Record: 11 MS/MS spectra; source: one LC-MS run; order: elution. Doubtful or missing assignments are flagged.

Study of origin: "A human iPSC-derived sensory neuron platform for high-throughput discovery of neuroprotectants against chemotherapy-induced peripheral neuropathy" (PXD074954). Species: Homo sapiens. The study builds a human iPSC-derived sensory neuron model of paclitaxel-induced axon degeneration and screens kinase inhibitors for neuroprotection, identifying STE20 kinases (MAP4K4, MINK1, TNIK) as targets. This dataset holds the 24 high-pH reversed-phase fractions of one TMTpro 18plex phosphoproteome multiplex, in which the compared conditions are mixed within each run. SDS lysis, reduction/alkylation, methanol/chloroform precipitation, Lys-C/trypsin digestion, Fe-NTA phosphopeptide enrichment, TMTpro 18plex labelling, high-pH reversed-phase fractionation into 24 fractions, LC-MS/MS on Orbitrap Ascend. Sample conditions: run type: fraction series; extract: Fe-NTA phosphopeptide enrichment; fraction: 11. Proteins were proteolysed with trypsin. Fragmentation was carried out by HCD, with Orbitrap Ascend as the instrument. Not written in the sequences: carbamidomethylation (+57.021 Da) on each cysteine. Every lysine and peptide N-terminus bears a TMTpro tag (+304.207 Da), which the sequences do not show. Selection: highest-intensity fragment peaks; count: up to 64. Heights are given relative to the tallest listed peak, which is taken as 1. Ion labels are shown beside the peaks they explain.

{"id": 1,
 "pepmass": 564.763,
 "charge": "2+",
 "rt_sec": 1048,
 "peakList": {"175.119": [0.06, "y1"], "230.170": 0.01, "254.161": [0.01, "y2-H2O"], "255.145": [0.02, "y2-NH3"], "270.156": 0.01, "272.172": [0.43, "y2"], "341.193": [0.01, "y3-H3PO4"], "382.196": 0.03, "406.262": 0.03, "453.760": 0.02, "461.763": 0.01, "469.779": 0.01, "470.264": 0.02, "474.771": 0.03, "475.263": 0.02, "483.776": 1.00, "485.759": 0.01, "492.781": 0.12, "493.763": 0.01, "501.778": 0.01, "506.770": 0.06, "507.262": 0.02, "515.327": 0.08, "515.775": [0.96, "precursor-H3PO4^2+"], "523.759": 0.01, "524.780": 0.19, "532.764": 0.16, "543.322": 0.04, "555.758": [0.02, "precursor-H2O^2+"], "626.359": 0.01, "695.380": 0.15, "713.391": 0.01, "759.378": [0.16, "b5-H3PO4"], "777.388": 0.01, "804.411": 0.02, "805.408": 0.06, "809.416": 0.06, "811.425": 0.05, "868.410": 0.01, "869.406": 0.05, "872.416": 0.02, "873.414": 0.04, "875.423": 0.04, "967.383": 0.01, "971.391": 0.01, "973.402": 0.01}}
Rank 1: GCAPS[+79.9663]PR (confidence 55%)

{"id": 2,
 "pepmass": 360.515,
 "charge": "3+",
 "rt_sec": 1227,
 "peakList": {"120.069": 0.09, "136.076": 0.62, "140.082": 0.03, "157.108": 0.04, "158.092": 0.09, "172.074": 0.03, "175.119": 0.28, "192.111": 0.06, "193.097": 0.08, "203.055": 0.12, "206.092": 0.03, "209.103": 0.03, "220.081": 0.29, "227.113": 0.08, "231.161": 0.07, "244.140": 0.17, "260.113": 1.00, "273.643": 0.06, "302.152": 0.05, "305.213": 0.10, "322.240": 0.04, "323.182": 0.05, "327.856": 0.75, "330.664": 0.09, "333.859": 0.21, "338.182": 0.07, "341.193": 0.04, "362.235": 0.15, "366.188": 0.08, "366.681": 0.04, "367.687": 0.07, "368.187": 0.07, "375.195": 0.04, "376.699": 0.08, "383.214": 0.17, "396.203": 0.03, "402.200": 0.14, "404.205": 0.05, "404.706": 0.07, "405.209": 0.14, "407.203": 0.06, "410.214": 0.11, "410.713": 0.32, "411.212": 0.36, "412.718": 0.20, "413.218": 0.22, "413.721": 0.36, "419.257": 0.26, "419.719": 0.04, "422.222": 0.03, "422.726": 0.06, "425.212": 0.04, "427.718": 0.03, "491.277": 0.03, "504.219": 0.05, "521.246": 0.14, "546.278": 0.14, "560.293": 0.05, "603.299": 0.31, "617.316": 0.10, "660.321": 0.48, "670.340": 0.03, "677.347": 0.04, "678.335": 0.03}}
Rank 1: no peptide assigned

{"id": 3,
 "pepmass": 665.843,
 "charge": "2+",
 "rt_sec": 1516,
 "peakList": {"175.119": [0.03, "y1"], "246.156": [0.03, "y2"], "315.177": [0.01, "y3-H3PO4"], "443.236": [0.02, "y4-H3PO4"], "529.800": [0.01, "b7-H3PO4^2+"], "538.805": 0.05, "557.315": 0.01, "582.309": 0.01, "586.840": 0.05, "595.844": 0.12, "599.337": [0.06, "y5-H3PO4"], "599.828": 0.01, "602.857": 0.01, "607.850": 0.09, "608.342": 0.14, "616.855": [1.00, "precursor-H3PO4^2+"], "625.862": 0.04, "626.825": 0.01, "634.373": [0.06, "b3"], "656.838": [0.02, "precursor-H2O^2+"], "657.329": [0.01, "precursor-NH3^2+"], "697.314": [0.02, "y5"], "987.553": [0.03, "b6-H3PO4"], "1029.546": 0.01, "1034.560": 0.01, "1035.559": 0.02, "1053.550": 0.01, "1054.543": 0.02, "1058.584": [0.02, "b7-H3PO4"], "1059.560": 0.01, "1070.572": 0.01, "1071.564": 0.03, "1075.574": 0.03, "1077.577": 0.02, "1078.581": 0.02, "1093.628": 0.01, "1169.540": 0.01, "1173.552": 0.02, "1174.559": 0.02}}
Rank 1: TIDRQS[+79.9663]AR (confidence 90%)
From protein: Dynamin-binding protein (DNMBP, Q6XZF7)

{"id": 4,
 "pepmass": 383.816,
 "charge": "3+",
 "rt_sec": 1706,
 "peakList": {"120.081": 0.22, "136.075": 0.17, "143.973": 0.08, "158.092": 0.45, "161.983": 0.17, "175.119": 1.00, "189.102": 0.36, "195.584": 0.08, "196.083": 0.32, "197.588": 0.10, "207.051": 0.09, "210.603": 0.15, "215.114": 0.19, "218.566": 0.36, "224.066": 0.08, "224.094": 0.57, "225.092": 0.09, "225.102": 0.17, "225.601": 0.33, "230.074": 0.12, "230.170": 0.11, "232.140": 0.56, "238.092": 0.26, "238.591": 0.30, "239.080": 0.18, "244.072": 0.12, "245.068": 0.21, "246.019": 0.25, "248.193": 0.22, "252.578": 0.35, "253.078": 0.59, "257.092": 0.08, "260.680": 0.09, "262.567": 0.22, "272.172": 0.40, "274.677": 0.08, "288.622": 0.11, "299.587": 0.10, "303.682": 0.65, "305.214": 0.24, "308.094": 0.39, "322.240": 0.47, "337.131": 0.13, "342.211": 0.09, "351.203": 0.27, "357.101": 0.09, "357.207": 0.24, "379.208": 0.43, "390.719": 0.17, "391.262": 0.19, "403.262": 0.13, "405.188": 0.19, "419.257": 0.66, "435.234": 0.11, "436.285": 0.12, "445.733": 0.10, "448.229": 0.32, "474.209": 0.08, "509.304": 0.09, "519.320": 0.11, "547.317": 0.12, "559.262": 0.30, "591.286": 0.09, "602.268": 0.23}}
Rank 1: unknown

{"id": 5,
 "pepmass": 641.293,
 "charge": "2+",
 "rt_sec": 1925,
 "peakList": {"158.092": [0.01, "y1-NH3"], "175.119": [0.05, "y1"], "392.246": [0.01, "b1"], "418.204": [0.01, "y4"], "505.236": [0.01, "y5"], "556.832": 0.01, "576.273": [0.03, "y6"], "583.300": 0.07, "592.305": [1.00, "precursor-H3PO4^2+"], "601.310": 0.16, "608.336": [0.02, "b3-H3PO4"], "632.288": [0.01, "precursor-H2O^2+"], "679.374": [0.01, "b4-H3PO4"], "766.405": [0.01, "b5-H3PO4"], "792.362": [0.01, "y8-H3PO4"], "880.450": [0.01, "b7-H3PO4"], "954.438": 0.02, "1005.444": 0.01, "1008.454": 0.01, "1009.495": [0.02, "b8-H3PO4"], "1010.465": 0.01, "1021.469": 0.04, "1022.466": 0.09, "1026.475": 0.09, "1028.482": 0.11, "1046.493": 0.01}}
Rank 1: SFS[+79.9663]ASGGER (confidence 95%)
From protein: Serine/threonine-protein kinase Nek10 (NEK10, Q6ZWH5)

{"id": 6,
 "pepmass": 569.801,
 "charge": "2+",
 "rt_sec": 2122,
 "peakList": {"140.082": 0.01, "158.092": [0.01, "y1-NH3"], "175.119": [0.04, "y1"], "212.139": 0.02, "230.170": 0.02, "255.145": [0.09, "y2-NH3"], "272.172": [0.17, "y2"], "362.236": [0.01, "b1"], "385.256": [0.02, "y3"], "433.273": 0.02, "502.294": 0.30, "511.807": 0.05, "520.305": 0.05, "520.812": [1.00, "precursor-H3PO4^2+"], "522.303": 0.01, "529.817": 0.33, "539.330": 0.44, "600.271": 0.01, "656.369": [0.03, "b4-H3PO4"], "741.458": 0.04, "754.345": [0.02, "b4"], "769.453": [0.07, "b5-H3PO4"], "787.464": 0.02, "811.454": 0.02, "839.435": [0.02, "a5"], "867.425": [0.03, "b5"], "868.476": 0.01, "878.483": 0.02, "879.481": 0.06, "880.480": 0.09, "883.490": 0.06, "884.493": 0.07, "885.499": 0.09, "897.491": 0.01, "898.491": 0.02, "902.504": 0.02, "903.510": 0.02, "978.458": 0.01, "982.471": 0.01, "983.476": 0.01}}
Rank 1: GQS[+79.9663]PLPR (confidence 60%)

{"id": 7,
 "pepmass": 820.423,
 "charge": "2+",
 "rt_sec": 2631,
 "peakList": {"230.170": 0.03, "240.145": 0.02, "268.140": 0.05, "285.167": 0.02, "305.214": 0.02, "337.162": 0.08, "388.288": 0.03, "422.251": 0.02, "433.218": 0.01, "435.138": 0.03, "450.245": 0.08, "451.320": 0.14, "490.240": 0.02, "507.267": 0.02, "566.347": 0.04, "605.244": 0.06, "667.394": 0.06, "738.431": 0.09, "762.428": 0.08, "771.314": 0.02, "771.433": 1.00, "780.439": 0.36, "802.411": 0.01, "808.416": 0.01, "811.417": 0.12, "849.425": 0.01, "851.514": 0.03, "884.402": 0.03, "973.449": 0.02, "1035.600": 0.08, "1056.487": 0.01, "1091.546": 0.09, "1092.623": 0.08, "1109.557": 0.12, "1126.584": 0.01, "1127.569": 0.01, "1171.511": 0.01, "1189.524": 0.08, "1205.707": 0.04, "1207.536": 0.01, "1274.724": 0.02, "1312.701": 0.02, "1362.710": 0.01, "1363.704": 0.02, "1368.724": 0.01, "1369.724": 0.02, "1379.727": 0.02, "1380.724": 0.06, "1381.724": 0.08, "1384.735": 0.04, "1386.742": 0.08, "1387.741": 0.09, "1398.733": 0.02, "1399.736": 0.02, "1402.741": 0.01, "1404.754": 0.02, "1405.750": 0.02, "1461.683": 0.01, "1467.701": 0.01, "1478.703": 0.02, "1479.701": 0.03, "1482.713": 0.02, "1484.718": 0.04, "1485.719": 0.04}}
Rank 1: no reliable match

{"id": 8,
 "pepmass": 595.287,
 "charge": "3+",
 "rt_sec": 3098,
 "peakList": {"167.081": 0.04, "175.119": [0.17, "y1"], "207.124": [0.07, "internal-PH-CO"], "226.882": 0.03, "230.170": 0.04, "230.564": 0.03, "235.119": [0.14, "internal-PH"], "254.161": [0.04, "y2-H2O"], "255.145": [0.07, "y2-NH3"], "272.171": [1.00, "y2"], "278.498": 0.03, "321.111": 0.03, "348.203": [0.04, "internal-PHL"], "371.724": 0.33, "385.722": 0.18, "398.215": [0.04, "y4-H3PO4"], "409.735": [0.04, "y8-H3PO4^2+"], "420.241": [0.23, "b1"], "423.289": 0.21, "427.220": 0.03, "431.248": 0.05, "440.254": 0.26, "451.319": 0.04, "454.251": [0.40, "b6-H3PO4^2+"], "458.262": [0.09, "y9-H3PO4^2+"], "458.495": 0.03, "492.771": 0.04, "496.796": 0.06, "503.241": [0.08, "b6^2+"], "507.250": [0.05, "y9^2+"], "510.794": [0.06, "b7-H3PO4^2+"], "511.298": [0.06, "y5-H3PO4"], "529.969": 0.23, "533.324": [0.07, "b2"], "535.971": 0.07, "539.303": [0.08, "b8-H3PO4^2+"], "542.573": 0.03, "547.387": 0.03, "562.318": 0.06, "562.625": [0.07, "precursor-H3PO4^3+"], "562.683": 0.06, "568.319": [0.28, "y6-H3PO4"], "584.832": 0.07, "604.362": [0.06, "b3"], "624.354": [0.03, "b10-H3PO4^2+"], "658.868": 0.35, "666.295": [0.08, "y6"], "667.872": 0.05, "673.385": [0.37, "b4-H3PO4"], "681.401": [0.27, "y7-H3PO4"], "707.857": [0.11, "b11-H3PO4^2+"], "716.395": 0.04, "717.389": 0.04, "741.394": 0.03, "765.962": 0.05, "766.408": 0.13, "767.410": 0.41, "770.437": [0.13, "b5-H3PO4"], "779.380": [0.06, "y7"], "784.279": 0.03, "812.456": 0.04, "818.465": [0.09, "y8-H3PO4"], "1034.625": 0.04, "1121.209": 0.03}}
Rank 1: DLAS[+79.9663]PHLGLGS[+79.9663]PR (confidence 99%)
From protein: Pleckstrin homology domain-containing family A member 4 (PLEKHA4, Q9H4M7)

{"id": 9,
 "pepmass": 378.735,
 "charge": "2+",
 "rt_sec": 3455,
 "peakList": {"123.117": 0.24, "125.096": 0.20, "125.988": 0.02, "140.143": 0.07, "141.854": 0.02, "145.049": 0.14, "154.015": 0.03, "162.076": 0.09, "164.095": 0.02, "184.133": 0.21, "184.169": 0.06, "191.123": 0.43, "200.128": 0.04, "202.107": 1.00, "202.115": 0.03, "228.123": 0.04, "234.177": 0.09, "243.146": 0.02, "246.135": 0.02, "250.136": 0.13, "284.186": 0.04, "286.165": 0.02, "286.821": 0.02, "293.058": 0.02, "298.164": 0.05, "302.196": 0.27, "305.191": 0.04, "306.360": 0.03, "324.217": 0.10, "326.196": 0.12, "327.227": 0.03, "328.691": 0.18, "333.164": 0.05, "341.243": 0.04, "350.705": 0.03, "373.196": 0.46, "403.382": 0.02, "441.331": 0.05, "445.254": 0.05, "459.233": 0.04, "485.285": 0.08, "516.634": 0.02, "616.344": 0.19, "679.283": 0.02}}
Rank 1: no confident match

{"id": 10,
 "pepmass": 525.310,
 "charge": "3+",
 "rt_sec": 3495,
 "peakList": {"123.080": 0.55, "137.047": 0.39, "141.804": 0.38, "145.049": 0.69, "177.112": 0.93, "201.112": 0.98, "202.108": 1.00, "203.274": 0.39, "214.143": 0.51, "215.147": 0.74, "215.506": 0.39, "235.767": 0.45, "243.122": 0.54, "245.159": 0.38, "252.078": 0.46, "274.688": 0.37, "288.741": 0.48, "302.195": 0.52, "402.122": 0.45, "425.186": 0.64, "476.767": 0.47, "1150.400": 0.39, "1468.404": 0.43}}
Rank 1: none found

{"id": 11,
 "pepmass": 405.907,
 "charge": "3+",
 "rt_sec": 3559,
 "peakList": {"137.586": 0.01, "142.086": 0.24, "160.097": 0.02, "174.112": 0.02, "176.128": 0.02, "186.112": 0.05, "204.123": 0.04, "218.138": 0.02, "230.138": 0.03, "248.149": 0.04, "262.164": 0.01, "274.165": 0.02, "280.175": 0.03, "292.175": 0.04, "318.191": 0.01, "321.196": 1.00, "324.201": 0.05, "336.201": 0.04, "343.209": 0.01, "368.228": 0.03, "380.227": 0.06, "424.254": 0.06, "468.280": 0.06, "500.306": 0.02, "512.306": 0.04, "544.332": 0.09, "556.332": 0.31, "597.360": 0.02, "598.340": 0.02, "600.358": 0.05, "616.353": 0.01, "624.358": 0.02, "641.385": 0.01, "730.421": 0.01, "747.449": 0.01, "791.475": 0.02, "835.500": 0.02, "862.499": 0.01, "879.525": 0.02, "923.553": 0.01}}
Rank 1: no peptide assigned